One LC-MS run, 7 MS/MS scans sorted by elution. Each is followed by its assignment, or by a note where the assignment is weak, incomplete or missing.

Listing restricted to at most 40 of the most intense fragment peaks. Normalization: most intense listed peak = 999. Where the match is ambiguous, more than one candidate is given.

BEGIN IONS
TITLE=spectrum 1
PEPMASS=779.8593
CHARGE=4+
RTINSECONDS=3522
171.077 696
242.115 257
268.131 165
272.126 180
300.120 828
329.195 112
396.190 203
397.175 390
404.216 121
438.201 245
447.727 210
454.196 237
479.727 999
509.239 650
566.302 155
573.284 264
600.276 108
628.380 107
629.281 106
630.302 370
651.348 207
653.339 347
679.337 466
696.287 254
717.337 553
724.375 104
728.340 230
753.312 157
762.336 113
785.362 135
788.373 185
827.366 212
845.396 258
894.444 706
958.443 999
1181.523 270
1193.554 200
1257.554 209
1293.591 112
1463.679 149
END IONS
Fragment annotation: y3 329.195 | y5 573.284 | y6 630.302 | y7 717.337 | y8 788.373 | y9 845.396 | y10 958.443 | y10++ 479.727 | y13 1257.554 | y13++ 629.281 | y17++ 827.366 | b8 679.337 | b16 1463.679 | y6-CH4SO 566.302 | y7-CH4SO 653.339 | y8-CH4SO 724.375 | y10-CH4SO 894.444 | y10-CH4SO++ 447.727 | y13-CH4SO 1193.554 | a8 651.348 | int P[Oxidation]GA 242.115 | int P[Oxidation]GP 268.131 | int P[Oxidation]GE 300.120 | int P[Oxidation]GPQ 396.190 | int PP[Oxidation]GE 397.175 | int P[Oxidation]GPP[Oxidation]G 438.201 | int P[Oxidation]GPP[Oxidation]GA 509.239 | int P[Oxidation]GPQGF 600.276
ID: GLP[Oxidation]GPP[Oxidation]GAP[Oxidation]GPQGFQGPP[Oxidation]GEP[Oxidation]GEP[Oxidation]GASGPM[Oxidation]GPR (confidence 30%) / none of these (confidence 70%)

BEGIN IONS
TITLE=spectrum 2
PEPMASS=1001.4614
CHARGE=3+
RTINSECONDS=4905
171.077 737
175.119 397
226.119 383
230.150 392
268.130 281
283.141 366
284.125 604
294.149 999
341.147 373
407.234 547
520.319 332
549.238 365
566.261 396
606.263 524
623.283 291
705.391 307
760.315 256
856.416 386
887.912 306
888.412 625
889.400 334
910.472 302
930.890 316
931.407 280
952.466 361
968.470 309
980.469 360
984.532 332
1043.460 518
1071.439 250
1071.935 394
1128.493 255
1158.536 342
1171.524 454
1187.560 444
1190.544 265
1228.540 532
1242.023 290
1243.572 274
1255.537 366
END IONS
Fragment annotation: y2 294.149 | y3 407.234 | y4 520.319 | y15++ 887.912 | y17++ 980.469 | y21++ 1190.544 | b3 284.125 | b4 341.147 | b6 566.261 | b7 623.283 | b11 1043.460 | b12 1171.524 | b13 1228.540 | b21++ 1071.439 | b24++ 1242.023 | y2-CH4SO 230.150 | b6-NH3 549.238 | b7-NH3 606.263 | int GP[Oxidation] 171.077 | int PQ 226.119 | int P[Oxidation]GP 268.130 | int GPQ 283.141 | y15++ 13C 888.412 | b21++ 13C 1071.935
ID: GPEGPQGP[Oxidation]P[Oxidation]GHQGP[Oxidation]P[Oxidation]GPDEC[Carbamidomethyl]EILDIIM[Oxidation]K (confidence 20%) / GPEGPQGP[Oxidation]P[Oxidation]GHQGPP[Oxidation]GP[Oxidation]DEC[Carbamidomethyl]EILDIIM[Oxidation]K (confidence 20%) / none of these (confidence 60%)

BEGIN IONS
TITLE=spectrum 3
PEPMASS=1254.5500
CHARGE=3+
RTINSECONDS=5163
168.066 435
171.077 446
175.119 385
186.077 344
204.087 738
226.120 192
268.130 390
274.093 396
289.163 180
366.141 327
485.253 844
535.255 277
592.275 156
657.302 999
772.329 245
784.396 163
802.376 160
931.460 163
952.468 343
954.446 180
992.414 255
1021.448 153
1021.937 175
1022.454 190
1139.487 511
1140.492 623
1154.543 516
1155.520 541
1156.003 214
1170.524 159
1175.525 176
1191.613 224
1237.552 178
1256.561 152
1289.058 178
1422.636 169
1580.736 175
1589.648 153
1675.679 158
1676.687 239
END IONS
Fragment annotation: -
ID: unidentified

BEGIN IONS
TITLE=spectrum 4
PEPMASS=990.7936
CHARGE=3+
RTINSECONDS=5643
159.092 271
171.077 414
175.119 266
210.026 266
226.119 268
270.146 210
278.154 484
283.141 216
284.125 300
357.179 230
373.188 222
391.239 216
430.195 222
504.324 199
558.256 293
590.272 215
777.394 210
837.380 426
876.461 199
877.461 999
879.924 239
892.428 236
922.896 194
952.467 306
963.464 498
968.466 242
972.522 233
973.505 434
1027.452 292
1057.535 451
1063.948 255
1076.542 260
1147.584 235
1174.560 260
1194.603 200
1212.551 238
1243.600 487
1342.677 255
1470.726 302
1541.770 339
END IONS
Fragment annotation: y2 278.154 | y3 391.239 | y4 504.324 | y15++ 879.924 | y21++ 1174.560 | b3 284.125 | b13 1212.551 | y17-H2O++ 963.464 | int GPQ 283.141 | int PP[Oxidation]GHQG 590.272
ID: GPEGPQGPP[Oxidation]GHQGPP[Oxidation]GP[Oxidation]DEC[Carbamidomethyl]EILDIIMK (confidence 15%) / GPEGPQGPP[Oxidation]GHQGP[Oxidation]P[Oxidation]GPDEC[Carbamidomethyl]EILDIIMK (confidence 15%) / none of these (confidence 70%)

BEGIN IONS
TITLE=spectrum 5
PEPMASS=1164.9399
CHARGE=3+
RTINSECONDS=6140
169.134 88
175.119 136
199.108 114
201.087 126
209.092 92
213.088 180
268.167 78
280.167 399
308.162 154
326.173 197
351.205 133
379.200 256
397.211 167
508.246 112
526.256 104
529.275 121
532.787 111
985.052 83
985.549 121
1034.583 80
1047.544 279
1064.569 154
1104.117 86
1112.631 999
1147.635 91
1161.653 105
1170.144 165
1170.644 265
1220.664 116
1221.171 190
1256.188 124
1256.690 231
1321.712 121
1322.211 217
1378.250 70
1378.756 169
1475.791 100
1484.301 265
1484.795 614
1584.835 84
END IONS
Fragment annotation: y1 175.119 | y4 529.275 | y9 1064.569 | y9++ 532.787 | y17++ 985.052 | y18++ 1034.583 | y20++ 1112.631 | y21++ 1170.144 | y22++ 1220.664 | y23++ 1256.188 | y24++ 1321.712 | y25++ 1378.250 | y27++ 1484.301 | b3 326.173 | b4 397.211 | b5 526.256 | y9-NH3 1047.544 | y20-NH3++ 1104.117 | y27-NH3++ 1475.791 | b2-H2O 209.092 | b3-H2O 308.162 | b4-H2O 379.200 | b5-H2O 508.246 | a2 199.108 | int AE 201.087 | int PD 213.088 | int PVA 268.167 | y17++ 13C 985.549 | y21++ 13C 1170.644 | y22++ 13C 1221.171 | y23++ 13C 1256.690 | y24++ 13C 1322.211 | y25++ 13C 1378.756 | y27++ 13C 1484.795
ID: EPVAEPDIMATN[Deamidated]GVVHVITNVLQPPANRPQER (confidence 90%)
Precursor error: +4.2 ppm
Share of listed intensity explained: 88%
Cleavages seen: 14 of 31
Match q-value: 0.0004

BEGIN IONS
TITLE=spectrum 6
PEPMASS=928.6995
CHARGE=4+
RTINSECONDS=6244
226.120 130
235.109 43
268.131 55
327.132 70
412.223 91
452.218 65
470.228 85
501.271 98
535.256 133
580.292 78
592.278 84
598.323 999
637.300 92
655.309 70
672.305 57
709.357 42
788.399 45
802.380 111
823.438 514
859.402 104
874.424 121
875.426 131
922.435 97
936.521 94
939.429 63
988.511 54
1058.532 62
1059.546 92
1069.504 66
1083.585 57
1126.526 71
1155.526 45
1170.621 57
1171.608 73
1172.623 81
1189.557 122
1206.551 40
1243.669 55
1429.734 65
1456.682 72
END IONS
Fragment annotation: y4 501.271 | y5 598.323 | y7 823.438 | y7++ 412.223 | y8 936.521 | y9 1083.585 | y10 1170.621 | b8 655.309 | b11 922.435 | b14 1189.557 | b17 1456.682 | y6-NH3 709.357 | b4-H2O 327.132 | b8-H2O 637.300 | int PQ 226.120 | int FS 235.109 | int GPP[Oxidation] 268.131 | int PPQE 452.218 | int PP[Oxidation]GPP[Oxidation]G 535.256
ID: TGDAGPVGPP[Oxidation]GPP[Oxidation]GPP[Oxidation]GPP[Oxidation]GPPSAGFDFSFLPQPPQEK (confidence 30%) / none of these (confidence 70%)

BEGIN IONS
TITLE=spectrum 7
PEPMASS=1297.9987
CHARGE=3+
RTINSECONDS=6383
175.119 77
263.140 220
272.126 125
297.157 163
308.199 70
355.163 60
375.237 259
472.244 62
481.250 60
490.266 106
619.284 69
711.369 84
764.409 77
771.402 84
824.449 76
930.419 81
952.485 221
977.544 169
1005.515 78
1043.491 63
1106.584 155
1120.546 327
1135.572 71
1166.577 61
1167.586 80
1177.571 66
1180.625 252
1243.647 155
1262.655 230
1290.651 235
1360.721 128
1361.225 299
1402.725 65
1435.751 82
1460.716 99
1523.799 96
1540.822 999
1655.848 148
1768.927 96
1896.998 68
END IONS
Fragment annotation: y1 175.119 | y3 375.237 | y4 490.266 | y8 977.544 | y9 1106.584 | y10 1243.647 | y13 1540.822 | y14 1655.848 | y15 1768.927 | y16 1896.998 | y24++ 1360.721 | b3 272.126 | b5 472.244 | b6 619.284 | y13-NH3 1523.799 | y25-NH3++ 1402.725 | b15-NH3 1460.716 | int PAQ 297.157 | int PPL 308.199 | y24++ 13C 1361.225
ID: GVN[Deamidated]VTM[Oxidation]PAQPGTPPLSSTQLQIDPSLHEFQLVDLSR isolated at M+2 (confidence 90%)
Share of listed intensity explained: 58%
Cleavages seen: 14 of 35

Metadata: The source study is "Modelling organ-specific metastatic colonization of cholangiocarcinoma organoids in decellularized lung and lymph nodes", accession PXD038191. Sample organism: Homo sapiens. Experimental condition: material: decellularized lung tissue. Proteolysis was carried out with trypsin. Note that the data were acquired on Orbitrap Fusion Lumos with HCD fragmentation.